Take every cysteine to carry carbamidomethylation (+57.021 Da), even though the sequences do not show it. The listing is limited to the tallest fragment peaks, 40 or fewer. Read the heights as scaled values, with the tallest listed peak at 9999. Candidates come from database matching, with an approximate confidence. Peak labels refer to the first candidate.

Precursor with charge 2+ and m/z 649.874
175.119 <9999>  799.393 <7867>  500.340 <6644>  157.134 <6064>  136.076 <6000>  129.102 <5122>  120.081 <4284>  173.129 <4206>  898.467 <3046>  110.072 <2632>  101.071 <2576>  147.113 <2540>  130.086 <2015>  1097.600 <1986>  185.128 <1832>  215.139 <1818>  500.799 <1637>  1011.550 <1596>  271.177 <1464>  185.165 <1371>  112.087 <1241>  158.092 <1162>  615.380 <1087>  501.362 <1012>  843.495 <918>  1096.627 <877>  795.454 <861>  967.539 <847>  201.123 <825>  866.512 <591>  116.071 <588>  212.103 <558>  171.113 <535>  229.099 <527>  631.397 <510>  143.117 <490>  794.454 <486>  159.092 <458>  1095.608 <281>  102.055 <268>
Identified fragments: y(1) +R 175.12, y(5) 615.38, y(7) +EV 843.50, b(2) +AI 185.13, b(7) 799.39, b(8) +V 898.47, b(9) +I 1011.55, y(1)-17 158.09, y(2)-17 271.18, y(9)-17 1097.60, a(2) 157.13, immonium E 102.06, immonium R-17 112.09
Best match: AIDREVDVILR [very high]
Chemical formula: C56H99N17O18 | Monoisotopic mass: 1297.7354 Da | Intensity explained: 43% | Cleavages seen: 7 of 10 | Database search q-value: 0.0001 | Order not shown by the fragments: A1-I2, D3-R4, E5-V6

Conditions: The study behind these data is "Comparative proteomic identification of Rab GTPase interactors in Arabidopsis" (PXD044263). The sample derives from Arabidopsis thaliana. Digested with trypsin. Instrument: Q Exactive.